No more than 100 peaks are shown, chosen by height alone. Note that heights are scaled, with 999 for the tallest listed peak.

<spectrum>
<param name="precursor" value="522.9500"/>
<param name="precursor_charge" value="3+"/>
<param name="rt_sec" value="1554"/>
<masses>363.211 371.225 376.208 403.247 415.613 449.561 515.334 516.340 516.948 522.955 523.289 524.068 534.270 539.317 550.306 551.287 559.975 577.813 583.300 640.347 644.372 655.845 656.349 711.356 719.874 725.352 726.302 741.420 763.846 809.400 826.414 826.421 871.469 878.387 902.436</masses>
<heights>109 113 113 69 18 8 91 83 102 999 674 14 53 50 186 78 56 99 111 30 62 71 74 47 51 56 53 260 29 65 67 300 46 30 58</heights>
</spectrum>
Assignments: 515.334 -> y5; 516.948 -> p-18^3; 550.306 -> b5; 583.300 -> b10^2; 644.372 -> y6; 655.845 -> y12^2; 656.349 -> y12^2 isotope; 711.356 -> y13-17^2; 719.874 -> y13^2; 741.420 -> y7; 809.400 -> b7-17; 826.421 -> b7
Proposed sequence: KQVGHFEPELVAGR
Conf.: 0.99
PTMs: none
Elemental formula: C70H111N21O20
Theoretical neutral mass: 1565.8314 Da
Error: -2.1 ppm
Cleavages seen: 7 of 13
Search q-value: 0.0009
Precursor neutral mass: 1565.828 Da
Stretches of unproven order: V3-H5, F6-E7, V11-R14

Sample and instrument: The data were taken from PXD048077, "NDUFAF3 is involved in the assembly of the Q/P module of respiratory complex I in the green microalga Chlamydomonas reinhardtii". The biological material was derived from Chlamydomonas reinhardtii. The study asks how mitochondrial complex I, including the ferredoxin bridge and carbonic anhydrase domain, is assembled in Chlamydomonas reinhardtii, focusing on the assembly factor NDUFAF3. Mitochondria from a strain with C-terminally 3xFLAG-tagged NDUFAF3 were used for anti-FLAG immunoprecipitations, compared with wild-type mitochondria. Protein G immunoprecipitations with or without TYKY antibodies were also run, and interacting proteins were identified by mass spectrometry. Experimental condition: material: purified mitochondria; extract: immunoprecipitation eluate. For digestion, trypsin was used. The data come from Q Exactive.